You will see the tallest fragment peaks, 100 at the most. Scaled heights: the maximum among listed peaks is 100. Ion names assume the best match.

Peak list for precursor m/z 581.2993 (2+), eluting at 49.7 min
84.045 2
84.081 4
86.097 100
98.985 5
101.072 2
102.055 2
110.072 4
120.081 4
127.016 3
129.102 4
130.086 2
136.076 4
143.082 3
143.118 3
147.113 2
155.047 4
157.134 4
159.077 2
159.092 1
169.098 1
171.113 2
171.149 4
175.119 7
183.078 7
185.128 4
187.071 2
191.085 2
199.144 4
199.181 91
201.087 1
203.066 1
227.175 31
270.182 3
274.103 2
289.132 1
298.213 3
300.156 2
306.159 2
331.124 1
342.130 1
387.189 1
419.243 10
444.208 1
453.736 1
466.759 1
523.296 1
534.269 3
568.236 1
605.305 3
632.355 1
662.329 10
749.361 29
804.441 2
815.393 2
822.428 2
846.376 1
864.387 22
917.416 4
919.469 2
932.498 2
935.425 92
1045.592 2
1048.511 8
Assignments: 175.119 -> y1 +R | 306.159 -> y2 +M | 419.243 -> y3 +I | 534.269 -> y4 +D | 605.305 -> y5 +A | 662.329 -> y6 +G | 749.361 -> y7 +S | 864.387 -> y8 +D | 935.425 -> y9 +A | 1048.511 -> y10 +I | 227.175 -> b2 +II | 298.213 -> b3 +A | 289.132 -> y2-17 | 846.376 -> y8-18 | 917.416 -> y9-18 | 199.181 -> a2 | 157.134 -> internal IA-28 | 159.077 -> internal AD-28 | 185.128 -> internal IA | 187.071 -> internal AD | 203.066 -> internal DS | 274.103 -> internal ADS | 300.156 -> internal IAD | 331.124 -> internal ADSG | 387.189 -> internal IADS | 86.097 -> imm. L/I
Best match: IIADSGADIMR [99%]
PTMs: none; Calculated mass: 1160.5860 Da; Explained intensity: 82%; Bonds covered: 10 of 10; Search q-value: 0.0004; From protein: Isoleucine--tRNA ligase (ileS, A0A3G8M7B3); Precursor neutral mass: 1160.584 Da

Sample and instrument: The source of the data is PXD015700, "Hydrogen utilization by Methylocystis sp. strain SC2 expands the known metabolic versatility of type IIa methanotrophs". The sample under study is from Methylocystis hydrogenophila. Sample details: strain: SC2; material: cells. Proteolytic enzyme: trypsin. Source instrument: Q Exactive.